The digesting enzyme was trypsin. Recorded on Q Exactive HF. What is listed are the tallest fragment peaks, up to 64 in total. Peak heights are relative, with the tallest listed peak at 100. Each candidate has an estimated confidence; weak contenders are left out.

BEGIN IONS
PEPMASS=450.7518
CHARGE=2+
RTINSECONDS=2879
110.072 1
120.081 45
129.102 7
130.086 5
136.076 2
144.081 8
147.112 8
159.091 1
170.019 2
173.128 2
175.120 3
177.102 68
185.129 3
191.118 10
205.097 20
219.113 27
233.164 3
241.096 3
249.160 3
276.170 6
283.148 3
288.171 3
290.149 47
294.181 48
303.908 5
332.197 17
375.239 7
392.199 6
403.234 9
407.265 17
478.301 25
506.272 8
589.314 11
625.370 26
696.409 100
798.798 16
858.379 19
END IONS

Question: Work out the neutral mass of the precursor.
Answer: 899.489 Da, which is the difference m/z − 1.00728 multiplied by 2.

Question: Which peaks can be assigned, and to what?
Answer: y1 +K = 147.112, y2 +F = 294.181, y3 +L = 407.265, y4 +A = 478.301, y5 +F = 625.370, y6 +A = 696.409, b2 +GF = 205.097, y1-H2O = 129.102, y1-NH3 = 130.086, y2-H2O = 276.170, b6-H2O = 589.314, a2 = 177.102, internal-AL = 185.129, internal-FA-CO = 191.118, internal-FA = 219.113, internal-AFA = 290.149, internal-FAL = 332.197, internal-AFAL = 403.234, imm(F) = 120.081

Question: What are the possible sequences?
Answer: GFAFALFK [very high]